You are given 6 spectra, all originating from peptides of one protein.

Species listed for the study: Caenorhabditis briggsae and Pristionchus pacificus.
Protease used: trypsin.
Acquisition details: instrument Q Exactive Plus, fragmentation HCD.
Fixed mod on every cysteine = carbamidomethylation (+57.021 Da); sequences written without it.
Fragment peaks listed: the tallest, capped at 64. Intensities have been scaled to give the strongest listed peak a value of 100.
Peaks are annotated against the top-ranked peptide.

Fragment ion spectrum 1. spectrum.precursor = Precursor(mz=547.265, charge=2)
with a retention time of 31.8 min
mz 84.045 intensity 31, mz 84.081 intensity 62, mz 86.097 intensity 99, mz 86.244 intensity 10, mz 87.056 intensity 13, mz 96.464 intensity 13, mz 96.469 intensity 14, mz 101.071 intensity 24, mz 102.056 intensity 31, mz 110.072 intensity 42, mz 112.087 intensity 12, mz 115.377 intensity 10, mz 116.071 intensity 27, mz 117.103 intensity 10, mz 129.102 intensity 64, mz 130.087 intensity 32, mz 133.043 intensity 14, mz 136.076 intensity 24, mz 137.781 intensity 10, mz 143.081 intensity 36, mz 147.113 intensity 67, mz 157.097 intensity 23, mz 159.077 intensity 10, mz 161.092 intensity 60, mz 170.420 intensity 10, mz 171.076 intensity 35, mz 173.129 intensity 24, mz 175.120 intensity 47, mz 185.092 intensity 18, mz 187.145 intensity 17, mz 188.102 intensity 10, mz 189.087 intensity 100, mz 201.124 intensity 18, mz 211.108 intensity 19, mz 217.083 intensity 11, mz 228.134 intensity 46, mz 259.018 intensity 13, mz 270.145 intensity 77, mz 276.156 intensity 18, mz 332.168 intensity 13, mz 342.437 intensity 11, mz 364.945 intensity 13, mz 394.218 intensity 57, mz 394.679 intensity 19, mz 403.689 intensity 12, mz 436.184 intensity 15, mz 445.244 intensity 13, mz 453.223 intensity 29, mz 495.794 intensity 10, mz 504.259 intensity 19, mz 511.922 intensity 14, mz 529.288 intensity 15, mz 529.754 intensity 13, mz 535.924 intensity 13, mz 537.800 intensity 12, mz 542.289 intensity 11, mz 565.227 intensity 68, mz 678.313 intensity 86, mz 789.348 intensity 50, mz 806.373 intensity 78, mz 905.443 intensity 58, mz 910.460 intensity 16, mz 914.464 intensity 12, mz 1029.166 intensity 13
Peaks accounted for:
147.113	y1
276.156	y2
436.184	y3
565.227	y4
678.313	y5
806.373	y6
403.689	y6^2
905.443	y7
453.223	y7^2
189.087	b2
129.102	y1-18
130.087	y1-17
789.348	y6-17
394.679	y6-18^2
171.076	b2-18
270.145	b3-18
161.092	a2
173.129	int. TV-28
201.124	int. TV
228.134	int. VQ
84.045	E-18 immonium
84.081	K-17 immonium
86.097	L/I immonium
101.071	Q immonium
102.056	E immonium
133.043	C(cam) immonium
Assignment: STVQIECEK
Estimated confidence: near certain
Also possible: none

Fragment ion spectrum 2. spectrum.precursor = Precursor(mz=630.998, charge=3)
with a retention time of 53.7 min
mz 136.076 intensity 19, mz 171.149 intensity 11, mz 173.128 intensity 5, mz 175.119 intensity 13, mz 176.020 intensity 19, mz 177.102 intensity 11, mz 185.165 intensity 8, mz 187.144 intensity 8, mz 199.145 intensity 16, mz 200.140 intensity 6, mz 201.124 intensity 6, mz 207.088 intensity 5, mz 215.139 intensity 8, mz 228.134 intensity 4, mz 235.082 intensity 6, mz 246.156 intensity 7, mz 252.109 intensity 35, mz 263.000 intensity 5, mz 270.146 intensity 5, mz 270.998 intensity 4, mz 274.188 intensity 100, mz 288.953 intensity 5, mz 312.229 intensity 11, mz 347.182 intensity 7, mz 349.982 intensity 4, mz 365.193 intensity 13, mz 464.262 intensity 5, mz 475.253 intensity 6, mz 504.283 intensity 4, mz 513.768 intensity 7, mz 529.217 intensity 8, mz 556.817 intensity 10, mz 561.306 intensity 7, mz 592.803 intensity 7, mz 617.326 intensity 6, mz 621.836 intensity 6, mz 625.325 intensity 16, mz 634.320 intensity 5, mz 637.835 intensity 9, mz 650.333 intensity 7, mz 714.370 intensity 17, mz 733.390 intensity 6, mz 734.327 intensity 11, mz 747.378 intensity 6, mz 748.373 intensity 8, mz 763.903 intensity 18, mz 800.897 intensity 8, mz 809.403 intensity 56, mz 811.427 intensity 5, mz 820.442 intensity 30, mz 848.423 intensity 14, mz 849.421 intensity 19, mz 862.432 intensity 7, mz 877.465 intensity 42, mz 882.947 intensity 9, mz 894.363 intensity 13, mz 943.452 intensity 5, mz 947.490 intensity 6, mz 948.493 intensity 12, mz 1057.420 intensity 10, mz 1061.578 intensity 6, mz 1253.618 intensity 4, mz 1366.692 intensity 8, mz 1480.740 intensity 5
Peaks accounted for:
175.119	y1
274.188	y2
617.326	y5
650.333	y12^2
714.370	y13^2
763.903	y14^2
820.442	y15^2
877.465	y16^2
252.109	b2
365.193	b3
464.262	b4
475.253	b9^2
637.835	b12^2
809.403	b15^2
235.082	b2-17
347.182	b3-18
800.897	b15-17^2
625.325	precursor-17^3
200.140	int. NL-28
228.134	int. NL
Assignment: HNLVQSGGRPLDVEDVR
Estimated confidence: near certain
Also possible: none

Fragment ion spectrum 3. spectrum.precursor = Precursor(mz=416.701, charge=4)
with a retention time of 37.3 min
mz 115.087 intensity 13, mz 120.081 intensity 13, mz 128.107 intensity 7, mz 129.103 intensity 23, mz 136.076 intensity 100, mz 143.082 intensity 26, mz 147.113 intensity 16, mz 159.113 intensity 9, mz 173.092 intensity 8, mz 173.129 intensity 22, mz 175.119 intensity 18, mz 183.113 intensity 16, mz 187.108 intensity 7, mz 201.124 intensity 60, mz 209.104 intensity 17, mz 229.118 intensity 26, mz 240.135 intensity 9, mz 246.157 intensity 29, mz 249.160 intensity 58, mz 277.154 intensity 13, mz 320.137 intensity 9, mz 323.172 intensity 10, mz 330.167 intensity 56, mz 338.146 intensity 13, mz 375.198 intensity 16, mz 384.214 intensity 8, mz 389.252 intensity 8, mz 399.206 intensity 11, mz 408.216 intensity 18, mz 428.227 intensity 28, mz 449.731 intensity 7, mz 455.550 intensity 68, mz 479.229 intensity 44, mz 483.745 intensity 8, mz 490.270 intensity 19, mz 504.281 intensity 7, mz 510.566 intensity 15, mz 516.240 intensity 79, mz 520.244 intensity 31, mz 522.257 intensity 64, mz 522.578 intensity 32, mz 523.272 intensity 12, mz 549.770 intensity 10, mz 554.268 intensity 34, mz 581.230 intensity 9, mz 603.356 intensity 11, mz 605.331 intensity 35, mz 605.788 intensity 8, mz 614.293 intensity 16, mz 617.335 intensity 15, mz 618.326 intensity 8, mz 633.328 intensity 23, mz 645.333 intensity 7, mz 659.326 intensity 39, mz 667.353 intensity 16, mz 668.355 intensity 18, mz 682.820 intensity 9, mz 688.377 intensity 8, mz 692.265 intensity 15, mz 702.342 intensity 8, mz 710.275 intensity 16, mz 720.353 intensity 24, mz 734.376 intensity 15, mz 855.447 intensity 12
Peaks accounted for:
175.119	y1
246.157	y2
375.198	y3
659.326	y5
330.167	y5^2
855.447	y7
428.227	y7^2
549.770	y9^2
614.293	y10^2
682.820	y11^2
455.550	y11^3
479.229	y12^3
229.118	b2
483.745	y8-18^2
201.124	a2
320.137	int. EAH-18
338.146	int. EAH
120.081	F immonium
Assignment: VEAHENEPVHFEAR
Estimated confidence: near certain
Also possible: none

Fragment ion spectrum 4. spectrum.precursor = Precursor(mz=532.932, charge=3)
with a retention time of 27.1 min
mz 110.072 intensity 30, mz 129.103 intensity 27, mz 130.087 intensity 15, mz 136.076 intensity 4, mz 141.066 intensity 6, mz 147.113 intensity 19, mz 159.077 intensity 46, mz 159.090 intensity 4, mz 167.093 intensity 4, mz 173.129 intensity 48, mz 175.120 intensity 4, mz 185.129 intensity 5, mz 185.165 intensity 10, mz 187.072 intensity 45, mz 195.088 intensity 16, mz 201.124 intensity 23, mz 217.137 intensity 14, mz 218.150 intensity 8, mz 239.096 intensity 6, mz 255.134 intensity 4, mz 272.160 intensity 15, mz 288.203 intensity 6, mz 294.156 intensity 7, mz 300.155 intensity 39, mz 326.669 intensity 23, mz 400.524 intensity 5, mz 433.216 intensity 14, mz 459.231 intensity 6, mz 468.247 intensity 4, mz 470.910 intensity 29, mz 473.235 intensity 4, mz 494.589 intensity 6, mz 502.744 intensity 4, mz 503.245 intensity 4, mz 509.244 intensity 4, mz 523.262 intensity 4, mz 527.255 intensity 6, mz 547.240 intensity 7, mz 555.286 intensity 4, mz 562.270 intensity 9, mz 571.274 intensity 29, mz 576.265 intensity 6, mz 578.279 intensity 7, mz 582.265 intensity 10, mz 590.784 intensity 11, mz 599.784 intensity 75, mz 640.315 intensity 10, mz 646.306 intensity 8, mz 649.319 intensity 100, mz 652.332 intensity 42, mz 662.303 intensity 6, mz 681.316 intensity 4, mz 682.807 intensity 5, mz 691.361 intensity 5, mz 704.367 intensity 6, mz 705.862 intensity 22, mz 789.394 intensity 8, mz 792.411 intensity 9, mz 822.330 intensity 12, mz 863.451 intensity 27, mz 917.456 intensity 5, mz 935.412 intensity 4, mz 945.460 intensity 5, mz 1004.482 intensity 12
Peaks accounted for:
147.113	y1
218.150	y2
468.247	y4
652.332	y6
326.669	y6^2
789.394	y7
917.456	y8
459.231	y8^2
1004.482	y9
502.744	y9^2
571.274	y10^2
599.784	y11^2
649.319	y12^2
433.216	y12^3
705.862	y13^2
470.910	y13^3
494.589	y14^3
187.072	b2
300.155	b3
945.460	b9
473.235	b9^2
129.103	y1-18
130.087	y1-17
201.124	y2-17
562.270	y10-18^2
590.784	y11-18^2
640.315	y12-18^2
681.316	b13-18^2
159.077	a2
272.160	a3
527.255	precursor-17^3
167.093	int. GH-28
185.129	int. AI
195.088	int. GH
294.156	int. VGH
110.072	H immonium
136.076	Y immonium
503.245	y9^2 M+1
Assignment: DAIVGHSQHPSSYAK
Estimated confidence: near certain
Also possible: none

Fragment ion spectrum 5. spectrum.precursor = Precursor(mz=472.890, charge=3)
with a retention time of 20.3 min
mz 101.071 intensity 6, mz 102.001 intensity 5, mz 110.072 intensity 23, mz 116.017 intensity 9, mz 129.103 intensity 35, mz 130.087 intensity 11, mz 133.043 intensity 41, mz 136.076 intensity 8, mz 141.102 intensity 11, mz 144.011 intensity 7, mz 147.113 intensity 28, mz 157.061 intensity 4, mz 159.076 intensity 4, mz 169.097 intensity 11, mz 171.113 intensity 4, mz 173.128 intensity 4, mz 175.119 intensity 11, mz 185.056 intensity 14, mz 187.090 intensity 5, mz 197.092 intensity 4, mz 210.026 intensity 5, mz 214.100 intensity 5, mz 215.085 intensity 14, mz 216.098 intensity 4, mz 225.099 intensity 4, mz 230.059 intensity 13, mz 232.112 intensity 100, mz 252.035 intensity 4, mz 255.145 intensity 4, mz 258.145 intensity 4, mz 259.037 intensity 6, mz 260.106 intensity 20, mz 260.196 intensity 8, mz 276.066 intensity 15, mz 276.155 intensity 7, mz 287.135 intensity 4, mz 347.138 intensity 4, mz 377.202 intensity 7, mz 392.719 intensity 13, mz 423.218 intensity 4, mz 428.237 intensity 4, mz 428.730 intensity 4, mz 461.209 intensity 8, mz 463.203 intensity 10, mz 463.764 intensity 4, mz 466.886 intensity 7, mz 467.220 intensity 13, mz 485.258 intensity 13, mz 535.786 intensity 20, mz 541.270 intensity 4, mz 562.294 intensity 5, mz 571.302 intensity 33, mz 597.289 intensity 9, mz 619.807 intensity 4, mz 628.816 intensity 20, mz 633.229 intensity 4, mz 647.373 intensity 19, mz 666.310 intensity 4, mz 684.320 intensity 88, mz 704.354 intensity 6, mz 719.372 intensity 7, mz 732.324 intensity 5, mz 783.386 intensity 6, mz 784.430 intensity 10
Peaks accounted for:
147.113	y1
260.196	y2
647.373	y6
784.430	y7
392.719	y7^2
428.237	y8^2
485.258	y9^2
535.786	y10^2
571.302	y11^2
628.816	y12^2
276.066	b2
633.229	b6
129.103	y1-18
130.087	y1-17
562.294	y11-18^2
619.807	y12-18^2
133.043	a1
466.886	precursor-18^3
467.220	precursor-17^3
287.135	int. ATN
101.071	Q immonium
110.072	H immonium
Assignment: CDATNAHGTTQLK
Estimated confidence: near certain
Also possible: none

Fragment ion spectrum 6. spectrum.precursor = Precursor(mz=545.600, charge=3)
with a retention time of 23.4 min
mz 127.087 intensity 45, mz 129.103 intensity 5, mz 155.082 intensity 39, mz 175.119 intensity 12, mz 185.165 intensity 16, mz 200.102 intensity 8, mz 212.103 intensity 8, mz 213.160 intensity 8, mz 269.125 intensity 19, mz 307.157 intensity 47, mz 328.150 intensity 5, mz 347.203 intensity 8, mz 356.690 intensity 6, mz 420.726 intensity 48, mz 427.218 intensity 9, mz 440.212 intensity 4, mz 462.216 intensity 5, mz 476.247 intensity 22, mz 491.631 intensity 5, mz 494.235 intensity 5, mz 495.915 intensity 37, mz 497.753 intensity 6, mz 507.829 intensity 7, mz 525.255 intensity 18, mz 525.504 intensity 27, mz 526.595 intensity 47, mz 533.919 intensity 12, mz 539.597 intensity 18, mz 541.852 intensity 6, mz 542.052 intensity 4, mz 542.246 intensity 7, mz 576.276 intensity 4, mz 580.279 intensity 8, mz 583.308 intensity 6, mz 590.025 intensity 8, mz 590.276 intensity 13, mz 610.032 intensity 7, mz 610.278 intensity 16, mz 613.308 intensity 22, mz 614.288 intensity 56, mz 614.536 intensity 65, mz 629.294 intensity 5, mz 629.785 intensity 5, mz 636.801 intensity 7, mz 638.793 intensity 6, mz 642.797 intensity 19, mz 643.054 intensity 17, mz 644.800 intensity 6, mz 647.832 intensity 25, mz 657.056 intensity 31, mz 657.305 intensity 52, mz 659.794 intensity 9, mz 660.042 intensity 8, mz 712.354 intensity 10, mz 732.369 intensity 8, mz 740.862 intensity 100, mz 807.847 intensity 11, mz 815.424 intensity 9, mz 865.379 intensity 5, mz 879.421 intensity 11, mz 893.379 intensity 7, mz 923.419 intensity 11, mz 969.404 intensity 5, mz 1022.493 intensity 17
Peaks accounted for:
175.119	y1
347.203	y3
476.247	y4
613.308	y5
307.157	y5^2
356.690	y6^2
583.308	y10^2
647.832	y11^2
712.354	y12^2
740.862	y13^2
526.595	y14^3
155.082	b2
212.103	b3
923.419	b9
462.216	b9^2
1022.493	b10
580.279	b11^2
644.800	b12^2
127.087	a2
539.597	precursor-18^3
Assignment: GPGEERPEAVHEATR
Estimated confidence: near certain
Also possible: none

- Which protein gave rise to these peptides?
  Ketn-1 (WBGene00115220, A0A2A6C1B7, Pristionchus pacificus).